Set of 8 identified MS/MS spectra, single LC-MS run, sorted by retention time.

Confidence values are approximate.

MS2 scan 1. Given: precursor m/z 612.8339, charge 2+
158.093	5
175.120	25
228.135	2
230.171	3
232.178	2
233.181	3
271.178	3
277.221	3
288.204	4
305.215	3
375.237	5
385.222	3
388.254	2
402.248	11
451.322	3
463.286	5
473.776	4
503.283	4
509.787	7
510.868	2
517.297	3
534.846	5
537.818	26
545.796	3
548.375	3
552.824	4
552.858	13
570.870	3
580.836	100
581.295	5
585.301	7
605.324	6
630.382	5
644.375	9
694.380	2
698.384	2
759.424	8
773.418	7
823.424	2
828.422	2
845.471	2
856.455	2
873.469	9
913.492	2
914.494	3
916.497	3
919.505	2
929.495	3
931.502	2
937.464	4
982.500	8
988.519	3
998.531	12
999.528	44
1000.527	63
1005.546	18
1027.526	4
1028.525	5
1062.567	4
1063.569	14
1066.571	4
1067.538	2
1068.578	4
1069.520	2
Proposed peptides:
1) [TMTpro]-M[Oxidation]ELENIR (confidence 90%)
Calculated monoisotopic mass: 1223.6505 Da
Cleavages seen: 6 of 6
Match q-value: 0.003
Taxon: Mus musculus
Neutral mass: 1223.653 Da
Order not fixed by the main ion series: none
Peak assignments:
158.093	5	y1-NH3
175.120	25	y1
228.135	2	?
230.171	3	?
232.178	2	?
233.181	3	?
271.178	3	y2-NH3
277.221	3	?
288.204	4	y2
305.215	3	intact tag
375.237	5	?
385.222	3	y3-NH3
388.254	2	?
402.248	11	y3
451.322	3	?
463.286	5	?
473.776	4	?
503.283	4	?
509.787	7	?
510.868	2	?
517.297	3	b2-CH4SO
534.846	5	?
537.818	26	?
545.796	3	?
548.375	3	?
552.824	4	?
552.858	13	?
570.870	3	?
580.836	100	precursor-CH4SO++
581.295	5	b2
585.301	7	?
605.324	6	?
630.382	5	b3-CH4SO
644.375	9	y5
694.380	2	b3
698.384	2	?
759.424	8	b4-CH4SO
773.418	7	y6
823.424	2	b4
828.422	2	?
845.471	2	?
856.455	2	?
873.469	9	b5-CH4SO
913.492	2	?
914.494	3	?
916.497	3	?
919.505	2	?
929.495	3	?
931.502	2	?
937.464	4	b5
982.500	8	?
988.519	3	?
998.531	12	?
999.528	44	?
1000.527	63	?
1005.546	18	?
1027.526	4	?
1028.525	5	?
1062.567	4	?
1063.569	14	?
1066.571	4	?
1067.538	2	?
1068.578	4	?
1069.520	2	?

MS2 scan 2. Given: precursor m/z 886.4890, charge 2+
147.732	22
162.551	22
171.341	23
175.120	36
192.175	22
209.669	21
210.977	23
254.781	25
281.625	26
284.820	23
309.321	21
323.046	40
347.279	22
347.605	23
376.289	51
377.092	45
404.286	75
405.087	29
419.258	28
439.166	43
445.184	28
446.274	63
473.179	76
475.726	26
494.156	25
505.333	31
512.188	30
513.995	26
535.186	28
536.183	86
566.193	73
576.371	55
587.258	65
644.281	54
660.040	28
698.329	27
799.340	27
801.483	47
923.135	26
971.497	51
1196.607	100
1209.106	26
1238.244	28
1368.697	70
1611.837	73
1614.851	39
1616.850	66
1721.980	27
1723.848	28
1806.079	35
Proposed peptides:
1) [TMTpro]-VTAPQPAANGDLASR (confidence 90%)
Calculated monoisotopic mass: 1770.9549 Da
Cleavages seen: 6 of 14
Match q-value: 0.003
Taxon: Mus musculus
Neutral mass: 1770.963 Da
Order not fixed by the main ion series: P4-Q5, P6-D11, L12-S14
Peak assignments:
147.732	22	?
162.551	22	?
171.341	23	?
175.120	36	y1
192.175	22	?
209.669	21	?
210.977	23	?
254.781	25	?
281.625	26	?
284.820	23	?
309.321	21	?
323.046	40	?
347.279	22	?
347.605	23	?
376.289	51	a1
377.092	45	?
404.286	75	b1
405.087	29	?
419.258	28	?
439.166	43	?
445.184	28	?
446.274	63	y4
473.179	76	?
475.726	26	?
494.156	25	?
505.333	31	b2
512.188	30	?
513.995	26	?
535.186	28	?
536.183	86	?
566.193	73	?
576.371	55	b3
587.258	65	?
644.281	54	?
660.040	28	?
698.329	27	?
799.340	27	?
801.483	47	b5
923.135	26	?
971.497	51	y10
1196.607	100	y12
1209.106	26	?
1238.244	28	?
1368.697	70	y14
1611.837	73	?
1614.851	39	?
1616.850	66	?
1721.980	27	?
1723.848	28	?
1806.079	35	?

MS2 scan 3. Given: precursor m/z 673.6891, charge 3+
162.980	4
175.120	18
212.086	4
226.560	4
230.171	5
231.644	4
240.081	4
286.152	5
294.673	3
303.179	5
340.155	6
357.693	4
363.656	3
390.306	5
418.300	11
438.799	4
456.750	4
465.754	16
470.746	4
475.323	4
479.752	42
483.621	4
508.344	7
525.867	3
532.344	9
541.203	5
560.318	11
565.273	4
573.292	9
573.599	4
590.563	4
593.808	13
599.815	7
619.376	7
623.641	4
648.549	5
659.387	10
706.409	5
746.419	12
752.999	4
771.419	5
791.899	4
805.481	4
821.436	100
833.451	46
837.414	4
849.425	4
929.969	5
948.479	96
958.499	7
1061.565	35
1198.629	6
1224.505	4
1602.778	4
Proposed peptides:
1) [TMTpro]-LGGSSDHIDSSVTGVQR (confidence 99%)
Calculated monoisotopic mass: 2018.0353 Da
Cleavages seen: 14 of 16
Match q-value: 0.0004
Taxon: Mus musculus
Neutral mass: 2018.045 Da
Order not fixed by the main ion series: T13-V15
Peak assignments:
162.980	4	?
175.120	18	y1
212.086	4	?
226.560	4	?
230.171	5	?
231.644	4	?
240.081	4	?
286.152	5	y2-NH3
294.673	3	?
303.179	5	y2
340.155	6	?
357.693	4	?
363.656	3	?
390.306	5	a1
418.300	11	b1
438.799	4	?
456.750	4	?
465.754	16	?
470.746	4	b7-H2O++
475.323	4	b2
479.752	42	b7++
483.621	4	?
508.344	7	?
525.867	3	?
532.344	9	b3
541.203	5	?
560.318	11	y5
565.273	4	?
573.292	9	?
573.599	4	?
590.563	4	?
593.808	13	b9++
599.815	7	y11++
619.376	7	b4
623.641	4	?
648.549	5	?
659.387	10	y6
706.409	5	b5
746.419	12	y7
752.999	4	?
771.419	5	?
791.899	4	?
805.481	4	?
821.436	100	b6
833.451	46	y8
837.414	4	?
849.425	4	?
929.969	5	?
948.479	96	y9
958.499	7	b7
1061.565	35	y10
1198.629	6	y11
1224.505	4	?
1602.778	4	?

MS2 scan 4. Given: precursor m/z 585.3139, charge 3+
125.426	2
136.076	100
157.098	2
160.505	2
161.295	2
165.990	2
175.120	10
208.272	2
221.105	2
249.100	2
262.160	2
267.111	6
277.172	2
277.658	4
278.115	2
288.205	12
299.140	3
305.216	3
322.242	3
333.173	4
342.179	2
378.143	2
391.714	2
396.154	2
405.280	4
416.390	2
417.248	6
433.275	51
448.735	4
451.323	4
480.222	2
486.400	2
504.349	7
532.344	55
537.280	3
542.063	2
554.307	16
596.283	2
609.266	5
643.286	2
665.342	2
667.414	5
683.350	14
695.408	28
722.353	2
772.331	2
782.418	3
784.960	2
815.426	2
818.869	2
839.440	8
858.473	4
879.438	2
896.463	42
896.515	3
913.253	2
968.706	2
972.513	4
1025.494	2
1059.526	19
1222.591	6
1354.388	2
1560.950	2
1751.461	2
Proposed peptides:
1) [TMTpro]-QVYYGGVEHEIR (confidence 99%)
Calculated monoisotopic mass: 1752.9120 Da
Cleavages seen: 11 of 11
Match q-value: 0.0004
Taxon: Mus musculus
Neutral mass: 1752.920 Da
Order not fixed by the main ion series: none
Peak assignments:
125.426	2	?
136.076	100	immonium Y
157.098	2	int(GV)
160.505	2	?
161.295	2	?
165.990	2	?
175.120	10	y1
208.272	2	?
221.105	2	?
249.100	2	int(EH-H2O)
262.160	2	?
267.111	6	int(EH)
277.172	2	?
277.658	4	y4++
278.115	2	int(YGG)
288.205	12	y2
299.140	3	?
305.216	3	intact tag
322.242	3	?
333.173	4	y5-H2O++
342.179	2	y5++
378.143	2	int(EHE-H2O)
391.714	2	y6++
396.154	2	int(EHE)
405.280	4	a1
416.390	2	?
417.248	6	y3
433.275	51	b1
448.735	4	y8++
451.323	4	?
480.222	2	?
486.400	2	?
504.349	7	a2
532.344	55	b2
537.280	3	y4-NH3
542.063	2	?
554.307	16	y4
596.283	2	?
609.266	5	?
643.286	2	?
665.342	2	y5-H2O
667.414	5	a3
683.350	14	y5
695.408	28	b3
722.353	2	?
772.331	2	?
782.418	3	y6
784.960	2	?
815.426	2	?
818.869	2	?
839.440	8	y7
858.473	4	b4
879.438	2	y8-NH3
896.463	42	y8
896.515	3	?
913.253	2	?
968.706	2	?
972.513	4	b6
1025.494	2	?
1059.526	19	y9
1222.591	6	y10
1354.388	2	?
1560.950	2	?
1751.461	2	?

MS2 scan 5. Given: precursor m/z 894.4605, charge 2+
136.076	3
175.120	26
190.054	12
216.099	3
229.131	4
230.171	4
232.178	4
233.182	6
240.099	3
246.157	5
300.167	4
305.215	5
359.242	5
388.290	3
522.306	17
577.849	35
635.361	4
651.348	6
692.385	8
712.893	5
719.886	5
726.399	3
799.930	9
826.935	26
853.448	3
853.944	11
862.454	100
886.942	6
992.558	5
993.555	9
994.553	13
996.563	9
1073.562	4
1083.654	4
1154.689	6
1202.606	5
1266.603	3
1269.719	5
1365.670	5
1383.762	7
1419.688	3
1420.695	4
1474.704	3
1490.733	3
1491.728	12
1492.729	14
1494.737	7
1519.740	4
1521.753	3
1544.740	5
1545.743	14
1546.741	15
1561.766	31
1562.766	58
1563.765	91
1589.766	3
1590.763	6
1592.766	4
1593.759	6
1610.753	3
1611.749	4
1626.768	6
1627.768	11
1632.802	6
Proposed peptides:
1) [Acetyl]-M[Oxidation]NTNDAK[TMTpro]EYLAR (confidence 90%)
Calculated monoisotopic mass: 1786.8844 Da
Cleavages seen: 10 of 11
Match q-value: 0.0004
Taxon: Mus musculus
Neutral mass: 1786.906 Da
Order not fixed by the main ion series: N2-T3
Peak assignments:
136.076	3	immonium Y
175.120	26	y1
190.054	12	b1
216.099	3	?
229.131	4	y2-NH3
230.171	4	?
232.178	4	?
233.182	6	?
240.099	3	b2-CH4SO
246.157	5	y2
300.167	4	?
305.215	5	intact tag
359.242	5	y3
388.290	3	?
522.306	17	y4
577.849	35	y7++
635.361	4	y8++
651.348	6	y5
692.385	8	y9++
712.893	5	?
719.886	5	?
726.399	3	?
799.930	9	y11++
826.935	26	?
853.448	3	?
853.944	11	?
862.454	100	precursor-CH4SO++
886.942	6	?
992.558	5	?
993.555	9	?
994.553	13	?
996.563	9	?
1073.562	4	b7-CH4SO
1083.654	4	y6
1154.689	6	y7
1202.606	5	b8-CH4SO
1266.603	3	b8
1269.719	5	y8
1365.670	5	b9-CH4SO
1383.762	7	y9
1419.688	3	?
1420.695	4	?
1474.704	3	?
1490.733	3	?
1491.728	12	?
1492.729	14	?
1494.737	7	?
1519.740	4	?
1521.753	3	?
1544.740	5	?
1545.743	14	?
1546.741	15	?
1561.766	31	?
1562.766	58	?
1563.765	91	?
1589.766	3	?
1590.763	6	?
1592.766	4	?
1593.759	6	?
1610.753	3	?
1611.749	4	?
1626.768	6	?
1627.768	11	?
1632.802	6	?

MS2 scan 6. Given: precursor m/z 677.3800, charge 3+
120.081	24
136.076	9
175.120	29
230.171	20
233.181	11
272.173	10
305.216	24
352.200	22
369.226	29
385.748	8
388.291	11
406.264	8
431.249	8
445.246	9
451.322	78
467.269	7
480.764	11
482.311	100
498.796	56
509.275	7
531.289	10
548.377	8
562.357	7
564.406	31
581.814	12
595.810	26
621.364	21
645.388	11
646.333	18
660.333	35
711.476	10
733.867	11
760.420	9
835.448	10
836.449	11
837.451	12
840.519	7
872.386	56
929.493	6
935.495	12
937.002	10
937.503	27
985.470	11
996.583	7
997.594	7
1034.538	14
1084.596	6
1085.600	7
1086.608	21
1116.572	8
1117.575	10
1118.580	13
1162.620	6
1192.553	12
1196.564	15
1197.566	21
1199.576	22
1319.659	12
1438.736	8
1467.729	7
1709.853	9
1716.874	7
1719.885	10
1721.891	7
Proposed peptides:
1) [+304.2071]-QLTDC[+125.0477]ISEFLK[+304.2071] (confidence 90%)
Taxon: Mus musculus
Neutral mass: 2029.118 Da
Peak assignments:
120.081	24	immonium F
136.076	9	?
175.120	29	?
230.171	20	?
233.181	11	?
272.173	10	?
305.216	24	intact tag
352.200	22	?
369.226	29	?
385.748	8	?
388.291	11	?
406.264	8	?
431.249	8	?
445.246	9	?
451.322	78	y1
467.269	7	?
480.764	11	?
482.311	100	?
498.796	56	?
509.275	7	?
531.289	10	?
548.377	8	?
562.357	7	?
564.406	31	y2
581.814	12	?
595.810	26	?
621.364	21	?
645.388	11	?
646.333	18	?
660.333	35	?
711.476	10	y3
733.867	11	?
760.420	9	?
835.448	10	?
836.449	11	?
837.451	12	?
840.519	7	y4
872.386	56	?
929.493	6	?
935.495	12	?
937.002	10	?
937.503	27	?
985.470	11	?
996.583	7	?
997.594	7	?
1034.538	14	?
1084.596	6	?
1085.600	7	?
1086.608	21	?
1116.572	8	?
1117.575	10	?
1118.580	13	?
1162.620	6	?
1192.553	12	?
1196.564	15	?
1197.566	21	?
1199.576	22	?
1319.659	12	b8
1438.736	8	?
1467.729	7	?
1709.853	9	?
1716.874	7	?
1719.885	10	?
1721.891	7	?

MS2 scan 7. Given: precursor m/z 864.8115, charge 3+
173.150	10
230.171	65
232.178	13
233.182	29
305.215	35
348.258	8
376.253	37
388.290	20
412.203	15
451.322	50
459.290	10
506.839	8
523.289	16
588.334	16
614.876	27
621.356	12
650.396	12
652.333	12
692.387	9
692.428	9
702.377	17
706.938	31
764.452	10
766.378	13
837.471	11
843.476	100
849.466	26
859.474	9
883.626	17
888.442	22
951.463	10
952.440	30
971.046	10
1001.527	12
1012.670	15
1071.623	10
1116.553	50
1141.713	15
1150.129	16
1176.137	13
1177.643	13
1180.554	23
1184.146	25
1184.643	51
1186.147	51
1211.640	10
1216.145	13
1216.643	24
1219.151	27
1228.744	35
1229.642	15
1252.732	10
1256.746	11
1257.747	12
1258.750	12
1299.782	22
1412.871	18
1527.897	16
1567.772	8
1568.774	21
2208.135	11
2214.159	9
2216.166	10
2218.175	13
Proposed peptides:
1) [TMTpro]-AM[Oxidation]ENGEIDLASEEK[TMTpro]K[TMTpro] (confidence 99%)
Calculated monoisotopic mass: 2591.3934 Da
Cleavages seen: 13 of 14
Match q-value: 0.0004
Taxon: Mus musculus
Neutral mass: 2591.413 Da
Order not fixed by the main ion series: G5-E6
Peak assignments:
173.150	10	?
230.171	65	?
232.178	13	?
233.182	29	?
305.215	35	intact tag
348.258	8	a1
376.253	37	b1
388.290	20	?
412.203	15	?
451.322	50	y1
459.290	10	b2-CH4SO
506.839	8	y3++
523.289	16	b2
588.334	16	b3-CH4SO
614.876	27	y5++
621.356	12	?
650.396	12	y6++
652.333	12	b3
692.387	9	?
692.428	9	?
702.377	17	b4-CH4SO
706.938	31	y7++
764.452	10	y8++
766.378	13	b4
837.471	11	?
843.476	100	precursor-CH4SO+++
849.466	26	?
859.474	9	?
883.626	17	y2
888.442	22	b6-CH4SO
951.463	10	?
952.440	30	b6
971.046	10	y12++
1001.527	12	b7-CH4SO
1012.670	15	y3
1071.623	10	?
1116.553	50	b8-CH4SO
1141.713	15	y4
1150.129	16	?
1176.137	13	?
1177.643	13	?
1180.554	23	b8
1184.146	25	?
1184.643	51	?
1186.147	51	?
1211.640	10	?
1216.145	13	?
1216.643	24	?
1219.151	27	?
1228.744	35	y5
1229.642	15	b9-CH4SO
1252.732	10	?
1256.746	11	?
1257.747	12	?
1258.750	12	?
1299.782	22	y6
1412.871	18	y7
1527.897	16	y8
1567.772	8	?
1568.774	21	?
2208.135	11	?
2214.159	9	?
2216.166	10	?
2218.175	13	?

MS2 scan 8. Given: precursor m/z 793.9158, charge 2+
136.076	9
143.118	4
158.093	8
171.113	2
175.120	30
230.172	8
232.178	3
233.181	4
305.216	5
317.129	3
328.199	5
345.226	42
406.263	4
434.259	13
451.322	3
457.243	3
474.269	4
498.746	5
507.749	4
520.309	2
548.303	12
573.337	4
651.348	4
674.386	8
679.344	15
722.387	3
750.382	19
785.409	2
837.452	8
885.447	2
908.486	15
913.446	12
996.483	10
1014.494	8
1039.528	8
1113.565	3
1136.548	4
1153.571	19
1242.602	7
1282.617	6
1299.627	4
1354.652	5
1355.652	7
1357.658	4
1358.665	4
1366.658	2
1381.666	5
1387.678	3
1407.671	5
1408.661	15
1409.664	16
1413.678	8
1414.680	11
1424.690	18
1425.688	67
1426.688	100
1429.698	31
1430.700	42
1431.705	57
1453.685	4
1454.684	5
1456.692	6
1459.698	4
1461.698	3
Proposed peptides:
1) [TMTpro]-ENMAYTVEGIR (confidence 99%)
Calculated monoisotopic mass: 1585.8095 Da
Cleavages seen: 10 of 10
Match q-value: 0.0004
Taxon: Mus musculus
Neutral mass: 1585.817 Da
Order not fixed by the main ion series: none
Peak assignments:
136.076	9	immonium Y
143.118	4	?
158.093	8	y1-NH3
171.113	2	?
175.120	30	y1
230.172	8	?
232.178	3	?
233.181	4	?
305.216	5	intact tag
317.129	3	int(NMA)
328.199	5	y3-NH3
345.226	42	y3
406.263	4	a1
434.259	13	b1
451.322	3	?
457.243	3	y4-NH3
474.269	4	y4
498.746	5	?
507.749	4	?
520.309	2	a2
548.303	12	b2
573.337	4	y5
651.348	4	a3
674.386	8	y6
679.344	15	b3
722.387	3	a4
750.382	19	b4
785.409	2	precursor-NH3++
837.452	8	y7
885.447	2	a5
908.486	15	y8
913.446	12	b5
996.483	10	b6-H2O
1014.494	8	b6
1039.528	8	y9
1113.565	3	b7
1136.548	4	y10-NH3
1153.571	19	y10
1242.602	7	b8
1282.617	6	?
1299.627	4	b9
1354.652	5	?
1355.652	7	?
1357.658	4	?
1358.665	4	?
1366.658	2	?
1381.666	5	?
1387.678	3	?
1407.671	5	?
1408.661	15	?
1409.664	16	?
1413.678	8	?
1414.680	11	?
1424.690	18	?
1425.688	67	?
1426.688	100	?
1429.698	31	?
1430.700	42	?
1431.705	57	?
1453.685	4	?
1454.684	5	?
1456.692	6	?
1459.698	4	?
1461.698	3	?

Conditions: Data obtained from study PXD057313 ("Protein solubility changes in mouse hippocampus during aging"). The sample under study is from Mus musculus. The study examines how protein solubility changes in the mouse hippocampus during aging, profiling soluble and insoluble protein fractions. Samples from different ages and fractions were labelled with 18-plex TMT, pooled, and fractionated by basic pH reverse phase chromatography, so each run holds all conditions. Hippocampal tissue fractions run on short gels, in-gel trypsin digestion, TMT18-plex labelling, pooled, basic pH RP fractionation, nano C18 90 min gradient LC-MS/MS on Orbitrap Exploris 480, data-dependent HCD. Conditions of this sample: run type: fraction series; material: hippocampus; fraction: 34. Proteins were proteolysed with trypsin. Tandem mass spectra were obtained on Orbitrap Exploris 480 by means of HCD fragmentation.